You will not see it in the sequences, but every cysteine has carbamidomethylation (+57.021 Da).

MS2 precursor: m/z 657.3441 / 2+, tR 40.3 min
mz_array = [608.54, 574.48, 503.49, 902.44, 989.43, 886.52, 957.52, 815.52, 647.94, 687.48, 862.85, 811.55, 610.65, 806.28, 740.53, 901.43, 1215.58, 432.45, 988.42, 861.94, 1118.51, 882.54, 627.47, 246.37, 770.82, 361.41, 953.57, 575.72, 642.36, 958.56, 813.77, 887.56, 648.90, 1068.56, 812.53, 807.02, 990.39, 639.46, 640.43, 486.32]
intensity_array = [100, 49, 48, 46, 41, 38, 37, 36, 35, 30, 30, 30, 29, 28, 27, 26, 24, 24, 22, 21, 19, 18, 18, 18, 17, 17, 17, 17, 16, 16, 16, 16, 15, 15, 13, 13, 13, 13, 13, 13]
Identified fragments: 246.37 = y2 | 361.41 = y3 | 432.45 = y4 | 486.32 = y5-NH3 | 503.49 = y5 | 574.48 = y6 | 627.47 = b7 | 647.94 = precursor-H2O++ | 687.48 = y7 | 740.53 = b8 | 811.55 = b9 | 812.53 = b9 isotope | 815.52 = y8 | 882.54 = b10 | 886.52 = y9 | 887.56 = y9 isotope | 953.57 = b11 | 957.52 = y10 | 958.56 = y10 isotope | 1068.56 = b12
Candidates, best first: {"ADGLAAQLAAADAR": "99%"}
Mods: none; Precursor error: +0.1 ppm; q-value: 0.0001; Protein: Uncharacterized protein (CHLRE_07g336750v5, A0A2K3DKA0); Location: 992-1005; Protein's organism: Chlamydomonas reinhardtii; Stretches of unproven order: A1-L4, A13-R14

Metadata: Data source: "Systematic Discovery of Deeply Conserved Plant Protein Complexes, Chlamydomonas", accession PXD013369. Sample: Chlamydomonas reinhardtii. Recorded for this sample: run type: fraction series; material: whole cells; fraction: 50. The proteins were cleaved with trypsin. The fragmentation method was CID. Fragment m/z values are accurate only to about 0.5.